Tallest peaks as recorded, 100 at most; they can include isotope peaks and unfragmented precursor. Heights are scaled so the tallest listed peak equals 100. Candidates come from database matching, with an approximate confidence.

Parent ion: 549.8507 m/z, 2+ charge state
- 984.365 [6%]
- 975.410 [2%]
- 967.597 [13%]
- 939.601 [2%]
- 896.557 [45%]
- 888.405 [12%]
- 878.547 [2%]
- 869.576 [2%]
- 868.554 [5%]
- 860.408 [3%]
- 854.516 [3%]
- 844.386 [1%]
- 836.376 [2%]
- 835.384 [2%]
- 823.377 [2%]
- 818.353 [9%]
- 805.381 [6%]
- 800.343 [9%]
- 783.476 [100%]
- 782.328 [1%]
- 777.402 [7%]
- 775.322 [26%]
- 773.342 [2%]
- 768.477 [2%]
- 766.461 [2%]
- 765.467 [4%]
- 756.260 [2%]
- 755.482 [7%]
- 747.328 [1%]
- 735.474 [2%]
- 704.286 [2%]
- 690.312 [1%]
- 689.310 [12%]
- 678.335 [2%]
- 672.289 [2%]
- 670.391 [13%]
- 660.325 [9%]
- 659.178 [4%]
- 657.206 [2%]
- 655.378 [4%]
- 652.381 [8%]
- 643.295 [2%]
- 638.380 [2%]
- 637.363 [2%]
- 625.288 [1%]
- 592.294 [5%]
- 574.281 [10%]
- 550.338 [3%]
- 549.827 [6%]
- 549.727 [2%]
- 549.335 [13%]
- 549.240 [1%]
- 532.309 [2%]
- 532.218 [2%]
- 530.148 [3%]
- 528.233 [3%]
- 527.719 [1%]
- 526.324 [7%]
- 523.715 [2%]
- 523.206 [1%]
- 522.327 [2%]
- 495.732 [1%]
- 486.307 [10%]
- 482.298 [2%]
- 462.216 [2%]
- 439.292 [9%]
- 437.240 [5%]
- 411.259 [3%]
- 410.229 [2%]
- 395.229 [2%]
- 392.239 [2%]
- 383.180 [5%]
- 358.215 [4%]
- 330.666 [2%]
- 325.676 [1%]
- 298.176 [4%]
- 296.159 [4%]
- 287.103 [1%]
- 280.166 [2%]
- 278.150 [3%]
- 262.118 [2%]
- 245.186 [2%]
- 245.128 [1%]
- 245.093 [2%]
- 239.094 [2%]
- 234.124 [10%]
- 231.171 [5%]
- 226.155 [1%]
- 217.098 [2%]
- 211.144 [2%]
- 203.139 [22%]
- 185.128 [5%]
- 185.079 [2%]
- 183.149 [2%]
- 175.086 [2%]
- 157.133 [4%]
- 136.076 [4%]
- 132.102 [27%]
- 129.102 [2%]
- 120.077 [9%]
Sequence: KPFLPSIIAL, probability 99%
Modified residues: none
Formula: C55H91N11O12
Theoretical neutral mass: 1097.6849 Da
Mass error: +1.8 ppm
Backbone bonds with an ion: 6 of 9
Protein match: Exportin-6 (XPO6, Q96QU8)
Location: 908-917
Observed mass: 1097.687 Da
Order taken from the database: K1-P2, F3-L4, P5-S6
Peak identities: 132.102 (y1) | 183.149 (int(LP-CO)) | 185.128 (y2-H2O) | 203.139 (y2) | 211.144 (int(LP)) | 226.155 (b2) | 245.128 (int(PF)) | 280.166 (int(LPS-H2O)) | 298.176 (int(LPS)) | 358.215 (int(PFL)) | 392.239 (b7(2+)) | 411.259 (int(LPSI)) | 482.298 (int(PSIIA)) | 486.307 (b4) | 652.381 (b6-H2O) | 655.378 (int(PFLPSI)) | 670.391 (b6) | 755.482 (a7) | 765.467 (b7-H2O) | 783.476 (b7) | 878.547 (b8-H2O) | 896.557 (b8) | 939.601 (a9) | 967.597 (b9)

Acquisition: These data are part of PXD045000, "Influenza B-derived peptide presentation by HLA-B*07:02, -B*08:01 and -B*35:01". The sample was taken from Homo sapiens. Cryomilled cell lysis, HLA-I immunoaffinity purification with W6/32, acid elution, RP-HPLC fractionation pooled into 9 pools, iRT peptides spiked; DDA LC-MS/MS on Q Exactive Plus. Conditions of this sample: strain: C1R.B*07:02; material: B-lymphoblastoid cells; genotype: transfected with HLA-B*07:02; treatment: uninfected; extract: HLA class I peptides immunopurified with W6/32 antibody; fraction: pool 4. The spectra come from peptides that were not subjected to protease digestion.